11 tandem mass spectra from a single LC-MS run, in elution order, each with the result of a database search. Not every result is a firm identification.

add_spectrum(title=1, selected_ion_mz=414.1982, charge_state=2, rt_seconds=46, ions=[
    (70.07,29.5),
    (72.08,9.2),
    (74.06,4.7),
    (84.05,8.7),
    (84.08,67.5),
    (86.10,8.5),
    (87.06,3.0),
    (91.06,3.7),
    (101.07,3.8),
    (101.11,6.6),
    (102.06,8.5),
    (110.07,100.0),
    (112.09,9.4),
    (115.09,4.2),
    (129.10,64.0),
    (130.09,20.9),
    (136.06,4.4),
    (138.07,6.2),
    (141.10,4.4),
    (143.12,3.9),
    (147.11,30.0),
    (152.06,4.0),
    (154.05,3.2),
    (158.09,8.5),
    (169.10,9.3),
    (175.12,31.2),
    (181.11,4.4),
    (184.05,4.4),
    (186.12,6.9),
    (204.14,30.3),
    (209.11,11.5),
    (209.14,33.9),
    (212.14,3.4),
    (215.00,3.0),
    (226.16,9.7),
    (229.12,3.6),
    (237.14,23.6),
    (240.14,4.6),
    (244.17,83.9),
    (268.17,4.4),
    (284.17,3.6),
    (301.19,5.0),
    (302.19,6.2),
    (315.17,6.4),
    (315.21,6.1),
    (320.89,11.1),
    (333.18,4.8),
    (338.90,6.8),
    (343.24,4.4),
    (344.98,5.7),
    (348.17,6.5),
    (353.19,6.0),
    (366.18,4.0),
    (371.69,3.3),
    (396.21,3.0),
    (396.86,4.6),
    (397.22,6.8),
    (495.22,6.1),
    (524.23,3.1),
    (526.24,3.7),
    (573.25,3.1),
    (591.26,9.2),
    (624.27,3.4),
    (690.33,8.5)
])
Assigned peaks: y_1 +K 147.11; y_2 +G 204.14; y_3 +E 333.18; y_5 +EE 591.26; y_6 +V 690.33; b_2 +HV 237.14; b_3 +E 366.18; b_4 +E 495.22; b_5 +E 624.27; y_1-H2O 129.10; y_1-NH3 130.09; y_2-H2O 186.12; y_3-H2O 315.17; y_5-H2O 573.25; b_3-H2O 348.17; a_2 209.14; Imm-V 72.08; Imm-E-H2O 84.05; Imm-K-NH3 84.08; Imm-K 101.11; Imm-E 102.06; Imm-H 110.07
Proposed peptides: {"HVEEEGK": 0.99}
Formula: C34H54N10O14
Intensity explained: 57%
Backbone bonds with an ion: 6 of 6
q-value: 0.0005

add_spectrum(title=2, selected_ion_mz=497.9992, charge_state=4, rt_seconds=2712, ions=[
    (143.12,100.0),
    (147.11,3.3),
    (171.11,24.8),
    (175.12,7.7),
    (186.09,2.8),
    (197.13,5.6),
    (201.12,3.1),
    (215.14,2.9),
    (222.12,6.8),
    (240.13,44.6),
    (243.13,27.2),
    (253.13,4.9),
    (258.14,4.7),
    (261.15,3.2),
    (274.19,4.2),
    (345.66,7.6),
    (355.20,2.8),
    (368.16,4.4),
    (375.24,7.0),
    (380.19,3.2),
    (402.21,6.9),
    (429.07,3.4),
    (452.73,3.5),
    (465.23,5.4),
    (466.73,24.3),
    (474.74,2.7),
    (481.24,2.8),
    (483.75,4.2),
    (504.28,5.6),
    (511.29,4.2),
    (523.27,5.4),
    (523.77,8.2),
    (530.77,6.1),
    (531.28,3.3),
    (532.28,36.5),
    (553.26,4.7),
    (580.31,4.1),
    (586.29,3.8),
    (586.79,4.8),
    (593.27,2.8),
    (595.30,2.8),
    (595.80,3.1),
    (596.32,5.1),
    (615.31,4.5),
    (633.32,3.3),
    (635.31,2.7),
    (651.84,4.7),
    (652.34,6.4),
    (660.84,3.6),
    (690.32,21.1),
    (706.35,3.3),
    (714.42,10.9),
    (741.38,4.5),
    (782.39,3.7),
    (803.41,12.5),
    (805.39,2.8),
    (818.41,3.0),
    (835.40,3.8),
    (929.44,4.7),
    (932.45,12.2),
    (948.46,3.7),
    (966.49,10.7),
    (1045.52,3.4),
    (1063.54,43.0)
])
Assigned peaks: -
Proposed peptides: none found

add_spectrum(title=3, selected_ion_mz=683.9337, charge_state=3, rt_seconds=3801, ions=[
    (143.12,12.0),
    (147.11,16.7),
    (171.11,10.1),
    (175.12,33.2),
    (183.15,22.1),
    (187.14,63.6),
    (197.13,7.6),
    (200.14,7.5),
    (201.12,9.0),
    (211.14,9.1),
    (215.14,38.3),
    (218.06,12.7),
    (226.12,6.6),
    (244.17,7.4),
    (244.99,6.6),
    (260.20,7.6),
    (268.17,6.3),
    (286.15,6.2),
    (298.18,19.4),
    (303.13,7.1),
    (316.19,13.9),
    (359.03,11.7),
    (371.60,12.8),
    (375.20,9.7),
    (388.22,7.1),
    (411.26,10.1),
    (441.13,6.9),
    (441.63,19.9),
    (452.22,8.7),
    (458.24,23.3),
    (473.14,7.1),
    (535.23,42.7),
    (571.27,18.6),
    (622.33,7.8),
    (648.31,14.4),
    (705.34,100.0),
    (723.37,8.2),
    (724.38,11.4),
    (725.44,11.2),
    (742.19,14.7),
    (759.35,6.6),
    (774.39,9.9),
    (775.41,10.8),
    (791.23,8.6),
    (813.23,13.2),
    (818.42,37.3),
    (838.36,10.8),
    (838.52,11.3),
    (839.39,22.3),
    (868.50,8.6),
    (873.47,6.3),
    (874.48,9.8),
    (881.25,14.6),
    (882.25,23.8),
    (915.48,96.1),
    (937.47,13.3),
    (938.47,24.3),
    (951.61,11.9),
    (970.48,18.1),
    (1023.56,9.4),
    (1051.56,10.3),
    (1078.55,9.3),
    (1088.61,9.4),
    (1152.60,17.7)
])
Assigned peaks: y_1 +R 175.12; y_3 +AE 375.20; y_4 +C[Carbamidomethyl] 535.23; y_5 +I 648.31; y_6 +G 705.34; y_7 +L 818.42; y_8 +P 915.48; y_8++ 458.24; y_9 +Y 1078.55; b_2 +GC[Carbamidomethyl] 218.06; y_2-H2O 286.15; int(PLG) 268.17
Proposed peptides: {"GC[Carbamidomethyl]NIENAC[Carbamidomethyl]YPLGIC[Carbamidomethyl]AER with an iron(III) ion in place of three protons (+52.911 Da) (unlocalised)": 0.90}

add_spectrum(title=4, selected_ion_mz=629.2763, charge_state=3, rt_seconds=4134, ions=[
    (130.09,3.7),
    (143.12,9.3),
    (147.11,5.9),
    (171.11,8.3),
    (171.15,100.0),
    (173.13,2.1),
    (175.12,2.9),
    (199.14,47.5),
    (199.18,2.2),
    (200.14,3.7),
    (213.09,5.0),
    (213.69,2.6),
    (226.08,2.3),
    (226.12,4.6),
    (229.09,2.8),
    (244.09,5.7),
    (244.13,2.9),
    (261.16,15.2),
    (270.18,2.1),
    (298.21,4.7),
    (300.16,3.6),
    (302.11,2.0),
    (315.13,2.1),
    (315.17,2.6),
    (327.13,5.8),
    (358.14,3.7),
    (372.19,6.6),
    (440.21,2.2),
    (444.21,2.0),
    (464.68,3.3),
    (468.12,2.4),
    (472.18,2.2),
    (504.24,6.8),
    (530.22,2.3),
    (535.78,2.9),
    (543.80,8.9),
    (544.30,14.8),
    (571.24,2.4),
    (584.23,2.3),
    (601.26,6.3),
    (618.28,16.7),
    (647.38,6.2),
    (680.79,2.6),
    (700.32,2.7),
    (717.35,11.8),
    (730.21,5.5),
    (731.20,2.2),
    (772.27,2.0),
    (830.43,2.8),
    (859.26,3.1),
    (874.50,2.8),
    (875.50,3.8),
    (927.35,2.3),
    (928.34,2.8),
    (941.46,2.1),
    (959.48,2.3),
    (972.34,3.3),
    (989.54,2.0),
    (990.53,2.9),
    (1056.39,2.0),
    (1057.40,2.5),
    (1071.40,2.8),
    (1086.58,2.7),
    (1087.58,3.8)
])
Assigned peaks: y_1 +K 147.11; y_2 +N 261.16; y_4 +NE 504.24; y_5 +N 618.28; y_6 +V 717.35; y_7 +I 830.43; y_8 +E 959.48; b_2 +VV 199.14; b_3 +V 298.21; b_8 927.35; b_9 +E 1056.39; y_1-NH3 130.09; y_2-NH3 244.13; y_3-H2O 372.19; y_5-NH3 601.26; a_2 171.15; int(VA-CO) 143.12; int(VA) 171.11; int(NE-H2O) 226.08; int(NN) 229.09; int(NE) 244.09; int(VVA) 270.18; int(NNE) 358.14; int(NNEN) 472.18
Proposed peptides: {"VVVAENFDEIVNNENK with an iron(III) ion in place of three protons (+52.911 Da) (unlocalised)": 0.90}

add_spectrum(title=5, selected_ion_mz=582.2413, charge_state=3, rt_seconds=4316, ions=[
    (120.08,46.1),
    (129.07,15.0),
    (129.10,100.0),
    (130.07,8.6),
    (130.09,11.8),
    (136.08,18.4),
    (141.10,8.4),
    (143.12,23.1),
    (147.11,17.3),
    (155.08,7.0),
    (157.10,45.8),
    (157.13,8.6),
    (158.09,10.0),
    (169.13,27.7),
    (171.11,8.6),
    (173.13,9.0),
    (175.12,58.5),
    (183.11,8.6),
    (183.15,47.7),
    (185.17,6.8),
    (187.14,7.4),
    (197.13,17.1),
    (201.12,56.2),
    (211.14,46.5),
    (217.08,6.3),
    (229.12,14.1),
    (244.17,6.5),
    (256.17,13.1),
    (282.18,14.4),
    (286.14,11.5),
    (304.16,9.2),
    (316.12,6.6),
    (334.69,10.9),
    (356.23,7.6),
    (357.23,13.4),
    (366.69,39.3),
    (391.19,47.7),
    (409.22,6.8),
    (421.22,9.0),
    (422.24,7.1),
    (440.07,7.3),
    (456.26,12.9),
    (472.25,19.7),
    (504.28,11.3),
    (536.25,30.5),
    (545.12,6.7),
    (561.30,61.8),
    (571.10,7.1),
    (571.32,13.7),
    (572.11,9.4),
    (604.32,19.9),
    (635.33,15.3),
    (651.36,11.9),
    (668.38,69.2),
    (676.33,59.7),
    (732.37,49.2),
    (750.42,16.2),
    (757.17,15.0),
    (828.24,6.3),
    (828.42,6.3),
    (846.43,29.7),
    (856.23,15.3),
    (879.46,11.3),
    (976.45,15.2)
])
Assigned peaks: y_1 +R 175.12; y_3 +VM[Oxidation] 421.22; y_4 +D 536.25; y_6 +PV 732.37; y_6++ 366.69; b_2 +GA 129.07; b_4 +EE[Cation:Fe] 440.07; b_5 +M 571.10; y_1-NH3 158.09; y_3-CH4SO 357.23; y_4-CH4SO 472.25; y_5-CH4SO 571.32; y_6-CH4SO 668.38; y_6-CH4SO++ 334.69
Proposed peptides: {"GAEEMETVIPVDVM[Oxidation]R plus an iron(III) ion in place of three protons (+52.911 Da), site not determined": 0.90}

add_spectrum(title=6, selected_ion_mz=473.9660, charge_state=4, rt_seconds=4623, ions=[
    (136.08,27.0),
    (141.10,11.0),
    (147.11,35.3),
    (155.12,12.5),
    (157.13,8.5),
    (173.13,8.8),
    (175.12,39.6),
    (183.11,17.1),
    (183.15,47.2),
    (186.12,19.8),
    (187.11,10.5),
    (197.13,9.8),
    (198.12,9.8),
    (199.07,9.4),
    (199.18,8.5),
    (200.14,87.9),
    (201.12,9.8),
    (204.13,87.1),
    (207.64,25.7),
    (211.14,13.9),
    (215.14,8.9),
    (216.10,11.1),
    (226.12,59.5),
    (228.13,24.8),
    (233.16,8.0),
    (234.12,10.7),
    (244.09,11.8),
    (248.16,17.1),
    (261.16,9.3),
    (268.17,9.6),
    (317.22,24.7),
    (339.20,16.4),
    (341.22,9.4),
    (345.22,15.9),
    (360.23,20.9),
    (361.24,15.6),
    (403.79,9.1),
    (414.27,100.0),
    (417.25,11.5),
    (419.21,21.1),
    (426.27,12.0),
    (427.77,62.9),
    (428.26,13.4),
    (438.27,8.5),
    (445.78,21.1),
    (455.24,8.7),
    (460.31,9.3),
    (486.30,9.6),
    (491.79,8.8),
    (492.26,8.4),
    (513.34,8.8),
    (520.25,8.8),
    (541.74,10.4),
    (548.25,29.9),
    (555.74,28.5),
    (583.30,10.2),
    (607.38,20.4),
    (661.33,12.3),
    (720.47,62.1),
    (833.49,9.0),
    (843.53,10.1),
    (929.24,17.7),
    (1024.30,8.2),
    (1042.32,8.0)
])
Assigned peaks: y_1 +K 147.11; y_2 +G 204.13; y_3 +I 317.22; y_4 +P 414.27; y_4++ 207.64; y_5 +V 513.34; y_8++ +PQL 426.27; b_9 1042.32; y_2-H2O 186.12; y_2-NH3 187.11; b_9-H2O 1024.30; int(PIG) 268.17; int(IPQ) 339.20; int(QLV) 341.22; int(PQLV) 438.27
Proposed peptides: {"ATNESEDEIPQLVPIGK, carrying an iron(III) ion in place of three protons (+52.911 Da) at an undetermined site": 0.40}

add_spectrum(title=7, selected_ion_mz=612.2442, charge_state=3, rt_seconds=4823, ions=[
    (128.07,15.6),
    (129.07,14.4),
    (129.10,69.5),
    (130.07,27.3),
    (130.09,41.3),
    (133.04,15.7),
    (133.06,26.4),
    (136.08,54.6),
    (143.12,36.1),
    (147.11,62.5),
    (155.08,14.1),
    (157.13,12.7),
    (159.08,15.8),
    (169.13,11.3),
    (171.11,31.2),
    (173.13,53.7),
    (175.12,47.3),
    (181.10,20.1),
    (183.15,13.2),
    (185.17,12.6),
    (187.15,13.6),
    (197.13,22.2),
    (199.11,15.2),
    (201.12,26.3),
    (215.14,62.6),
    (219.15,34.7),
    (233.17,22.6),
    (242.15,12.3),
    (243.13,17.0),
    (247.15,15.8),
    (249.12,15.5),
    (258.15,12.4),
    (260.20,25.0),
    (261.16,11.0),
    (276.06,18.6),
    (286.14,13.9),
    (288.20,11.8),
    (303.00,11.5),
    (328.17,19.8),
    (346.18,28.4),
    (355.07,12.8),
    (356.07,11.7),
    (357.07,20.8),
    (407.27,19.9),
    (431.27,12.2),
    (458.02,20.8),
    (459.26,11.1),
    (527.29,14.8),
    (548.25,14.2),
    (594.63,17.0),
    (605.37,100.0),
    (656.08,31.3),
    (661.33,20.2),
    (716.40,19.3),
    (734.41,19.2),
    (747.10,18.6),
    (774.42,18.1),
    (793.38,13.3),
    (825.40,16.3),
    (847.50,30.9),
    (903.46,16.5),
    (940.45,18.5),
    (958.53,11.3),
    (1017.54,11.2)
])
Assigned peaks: y_1 +K 147.11; y_2 +I 260.20; y_3 +F 407.27; y_5 +PT 605.37; y_6 +E 734.41; y_7 +L 847.50; b_2 +DC[Carbamidomethyl] 276.06; b_3 +E[Cation:Fe] 458.02; b_5 +EC[Carbamidomethyl] 747.10; y_1-H2O 129.10; y_1-NH3 130.09; y_6-H2O 716.40; y_8-NH3 958.53; int(PTF-H2O) 328.17; int(PTF) 346.18; int(PTFI) 459.26; Imm-C(cam) 133.04
Proposed peptides: {"DC[Carbamidomethyl]EEC[Carbamidomethyl]IQLEPTFIK + an iron(III) ion in place of three protons (+52.911 Da) (site open)": 0.90}

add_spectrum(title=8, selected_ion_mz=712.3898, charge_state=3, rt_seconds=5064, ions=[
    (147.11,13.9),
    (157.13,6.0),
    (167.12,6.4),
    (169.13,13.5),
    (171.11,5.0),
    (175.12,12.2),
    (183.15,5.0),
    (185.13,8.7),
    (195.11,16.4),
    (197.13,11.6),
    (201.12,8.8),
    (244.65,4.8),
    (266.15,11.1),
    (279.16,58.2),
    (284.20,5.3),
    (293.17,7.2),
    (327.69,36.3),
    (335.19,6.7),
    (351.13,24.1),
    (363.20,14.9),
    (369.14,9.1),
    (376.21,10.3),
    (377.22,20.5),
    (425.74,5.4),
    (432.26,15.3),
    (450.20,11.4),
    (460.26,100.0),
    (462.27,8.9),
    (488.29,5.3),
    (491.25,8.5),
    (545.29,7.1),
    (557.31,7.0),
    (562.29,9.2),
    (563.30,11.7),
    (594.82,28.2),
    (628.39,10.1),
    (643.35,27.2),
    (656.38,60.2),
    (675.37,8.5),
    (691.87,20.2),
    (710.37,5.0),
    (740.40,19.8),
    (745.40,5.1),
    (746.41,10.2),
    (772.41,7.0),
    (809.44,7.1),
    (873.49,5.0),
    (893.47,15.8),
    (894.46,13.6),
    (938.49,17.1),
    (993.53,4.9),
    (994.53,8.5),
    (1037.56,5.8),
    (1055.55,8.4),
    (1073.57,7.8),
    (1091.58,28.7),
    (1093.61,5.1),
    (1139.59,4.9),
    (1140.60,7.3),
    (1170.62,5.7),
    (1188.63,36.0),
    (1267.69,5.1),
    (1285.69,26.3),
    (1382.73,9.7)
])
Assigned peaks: y_1 +K 147.11; y_4 +NTE 491.25; y_5 +A 562.29; y_6 +L 675.37; y_7 +A 746.41; y_8 +F 893.47; y_9 +T 994.53; y_10 +P 1091.58; y_11 +P 1188.63; y_11++ 594.82; y_12 +P 1285.69; y_12++ 643.35; y_13 +P 1382.73; y_13++ 691.87; y_14++ +P 740.40; b_2 +PV 197.13; b_5 +PPP 488.29; b_7 +PA 656.38; y_10-H2O 1073.57; y_11-H2O 1170.62; a_2 169.13; a_7 628.39; int(AL-CO) 157.13; int(PP-CO) 167.12; int(AL) 185.13; int(PP) 195.11; int(PPA) 266.15; int(PPPA) 363.20; int(PPPPA) 460.26; int(PPPPAP) 557.31
Proposed peptides: {"PVPPPPAPPPPPTFALANTEK": 0.99}
Formula: C102H155N23O27
Intensity explained: 60%
Backbone bonds with an ion: 14 of 20
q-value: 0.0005

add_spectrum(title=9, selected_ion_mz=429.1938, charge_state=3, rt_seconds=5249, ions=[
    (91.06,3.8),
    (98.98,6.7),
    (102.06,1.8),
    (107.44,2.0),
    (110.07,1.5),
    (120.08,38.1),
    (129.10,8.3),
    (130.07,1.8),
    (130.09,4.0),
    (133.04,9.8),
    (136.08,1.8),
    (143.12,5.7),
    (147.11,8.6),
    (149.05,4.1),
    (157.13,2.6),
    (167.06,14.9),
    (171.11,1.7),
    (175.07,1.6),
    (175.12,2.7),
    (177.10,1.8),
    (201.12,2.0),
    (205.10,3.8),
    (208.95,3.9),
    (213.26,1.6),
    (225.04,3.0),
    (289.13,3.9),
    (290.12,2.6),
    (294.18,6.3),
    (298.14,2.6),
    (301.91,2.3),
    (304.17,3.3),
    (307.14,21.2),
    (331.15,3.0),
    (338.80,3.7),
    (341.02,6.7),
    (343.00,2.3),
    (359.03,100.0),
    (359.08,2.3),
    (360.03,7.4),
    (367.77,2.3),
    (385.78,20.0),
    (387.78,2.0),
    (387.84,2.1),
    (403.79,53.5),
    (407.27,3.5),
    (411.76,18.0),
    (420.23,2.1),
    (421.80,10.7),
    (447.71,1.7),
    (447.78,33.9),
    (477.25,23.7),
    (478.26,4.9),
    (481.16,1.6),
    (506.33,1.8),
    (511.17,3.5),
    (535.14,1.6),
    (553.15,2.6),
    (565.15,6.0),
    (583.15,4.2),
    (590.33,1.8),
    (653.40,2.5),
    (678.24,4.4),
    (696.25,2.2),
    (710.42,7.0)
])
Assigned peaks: y_1 +K 147.11; y_2 +C[Carbamidomethyl] 307.14; y_3 +I 420.23; y_4 +G 477.25; y_5 +I 590.33; b_5 583.15; y_1-H2O 129.10; y_1-NH3 130.09; y_2-H2O 289.13; y_2-NH3 290.12; b_5-H2O 565.15; b_6-H2O 678.24; Imm-C(cam) 133.04
Proposed peptides: {"DSLVDIIGIC[Carbamidomethyl]K with an iron(III) ion in place of three protons (+52.911 Da) (unlocalised)": 0.90}

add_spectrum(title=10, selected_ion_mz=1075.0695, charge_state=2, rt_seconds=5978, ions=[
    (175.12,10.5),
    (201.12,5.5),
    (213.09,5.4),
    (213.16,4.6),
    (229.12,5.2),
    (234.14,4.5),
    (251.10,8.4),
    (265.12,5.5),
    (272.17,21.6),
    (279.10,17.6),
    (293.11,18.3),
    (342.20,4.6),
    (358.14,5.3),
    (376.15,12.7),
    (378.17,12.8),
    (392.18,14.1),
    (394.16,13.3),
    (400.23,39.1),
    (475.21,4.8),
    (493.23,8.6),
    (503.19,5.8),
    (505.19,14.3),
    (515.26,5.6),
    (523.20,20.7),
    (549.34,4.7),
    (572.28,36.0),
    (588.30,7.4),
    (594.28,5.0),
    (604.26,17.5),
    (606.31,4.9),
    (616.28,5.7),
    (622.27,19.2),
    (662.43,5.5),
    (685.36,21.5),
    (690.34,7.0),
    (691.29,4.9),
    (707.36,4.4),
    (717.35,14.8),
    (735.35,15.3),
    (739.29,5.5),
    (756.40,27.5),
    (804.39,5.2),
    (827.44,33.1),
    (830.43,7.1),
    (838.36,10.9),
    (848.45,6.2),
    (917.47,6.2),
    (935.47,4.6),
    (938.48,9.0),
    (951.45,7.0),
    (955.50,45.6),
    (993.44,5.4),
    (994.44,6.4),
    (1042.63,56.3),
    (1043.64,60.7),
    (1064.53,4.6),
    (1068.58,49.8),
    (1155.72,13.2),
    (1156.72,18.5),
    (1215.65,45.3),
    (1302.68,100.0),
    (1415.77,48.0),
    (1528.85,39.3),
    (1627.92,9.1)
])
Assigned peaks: y_2 +SK 234.14; y_9 1042.63; y_10 +L 1155.72; b_2 +DY 279.10; b_3 +V 378.17; b_8 993.44; a_2 251.10; b_8 isotope 994.44; y_9 isotope 1043.64; y_10 isotope 1156.72
Proposed peptides: {"DYVLDC[Carbamidomethyl]NILPPLLQLFSK as its M+1 isotope": 0.30, "DYVLDC[Carbamidomethyl]N[Deamidated]ILPPLLQLFSK": 0.15}

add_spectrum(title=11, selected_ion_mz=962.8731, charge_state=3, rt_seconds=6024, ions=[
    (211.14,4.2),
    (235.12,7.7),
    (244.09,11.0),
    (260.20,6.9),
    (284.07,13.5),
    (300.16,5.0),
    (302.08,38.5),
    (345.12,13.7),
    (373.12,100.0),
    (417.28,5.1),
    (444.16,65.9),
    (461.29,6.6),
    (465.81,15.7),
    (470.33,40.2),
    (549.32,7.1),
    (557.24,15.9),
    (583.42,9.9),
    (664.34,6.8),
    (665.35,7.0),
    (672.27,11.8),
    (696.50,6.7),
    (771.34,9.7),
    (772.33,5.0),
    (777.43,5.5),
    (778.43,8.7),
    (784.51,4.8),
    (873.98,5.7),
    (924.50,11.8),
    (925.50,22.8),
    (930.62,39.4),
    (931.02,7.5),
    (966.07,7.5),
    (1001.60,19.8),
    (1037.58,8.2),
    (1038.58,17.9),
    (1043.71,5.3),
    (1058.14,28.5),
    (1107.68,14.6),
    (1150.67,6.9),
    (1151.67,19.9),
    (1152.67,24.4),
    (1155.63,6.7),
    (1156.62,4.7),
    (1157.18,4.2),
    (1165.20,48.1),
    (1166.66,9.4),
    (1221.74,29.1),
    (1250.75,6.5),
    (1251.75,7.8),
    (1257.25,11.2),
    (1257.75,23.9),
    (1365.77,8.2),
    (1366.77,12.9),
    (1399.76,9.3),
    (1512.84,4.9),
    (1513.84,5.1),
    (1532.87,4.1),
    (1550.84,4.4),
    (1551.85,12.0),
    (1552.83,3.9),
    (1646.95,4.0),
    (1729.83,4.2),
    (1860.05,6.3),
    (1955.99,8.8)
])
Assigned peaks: y_2 +LK 260.20; y_4 +PL 470.33; y_5 +L 583.42; y_6 +I 696.50; y_7++ +H 417.28; y_8 +P 930.62; y_8++ 465.81; y_9 +L 1043.71; y_20++ 1157.18
Proposed peptides: {"C[Carbamidomethyl]SAAALDVLANVYRD[Dehydrated]ELLPHILPLLK": 0.30, "C[Carbamidomethyl]SAAALDVLANVYRDE[Dehydrated]LLPHILPLLK": 0.05}

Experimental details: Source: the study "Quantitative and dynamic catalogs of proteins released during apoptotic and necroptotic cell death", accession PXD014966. The biological source of the sample is Homo sapiens. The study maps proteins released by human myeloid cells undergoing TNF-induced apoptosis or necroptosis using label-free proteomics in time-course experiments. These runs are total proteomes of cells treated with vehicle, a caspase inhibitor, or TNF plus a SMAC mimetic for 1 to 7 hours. Sample conditions: time: 1 h; method: label-free. Digested with trypsin. How were the ions fragmented? By HCD.